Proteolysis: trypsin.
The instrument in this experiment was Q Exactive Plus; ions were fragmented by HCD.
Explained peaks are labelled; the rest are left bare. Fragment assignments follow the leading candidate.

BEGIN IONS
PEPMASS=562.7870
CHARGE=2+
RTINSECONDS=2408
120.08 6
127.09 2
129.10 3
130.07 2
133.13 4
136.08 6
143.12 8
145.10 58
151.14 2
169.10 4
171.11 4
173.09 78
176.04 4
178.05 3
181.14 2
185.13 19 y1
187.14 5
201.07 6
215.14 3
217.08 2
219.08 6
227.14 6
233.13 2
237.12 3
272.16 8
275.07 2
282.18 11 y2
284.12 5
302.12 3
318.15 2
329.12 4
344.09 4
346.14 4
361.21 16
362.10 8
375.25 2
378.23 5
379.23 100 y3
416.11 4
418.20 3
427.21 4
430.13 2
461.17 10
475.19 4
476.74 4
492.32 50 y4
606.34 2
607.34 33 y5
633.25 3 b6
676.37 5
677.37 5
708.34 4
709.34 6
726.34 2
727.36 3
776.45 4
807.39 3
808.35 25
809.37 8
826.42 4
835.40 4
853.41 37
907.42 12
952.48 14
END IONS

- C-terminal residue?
  R, that is, arginine.

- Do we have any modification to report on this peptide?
  Yes, the following: oxidation on M2 and a heavy SILAC label on R10.

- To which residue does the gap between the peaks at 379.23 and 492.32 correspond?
  Taking the difference yields 113.09, in agreement with leucine or isoleucine (L/I), residue mass 113.08.

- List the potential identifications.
  VM[+15.9949]VDGDIPPR[+10.0083]
Match confidence: 0.95

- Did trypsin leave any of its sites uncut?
  The peptide contains none.

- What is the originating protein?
  Protein spire homolog 2 (SPIRE2, Q8WWL2), residues 296 to 305.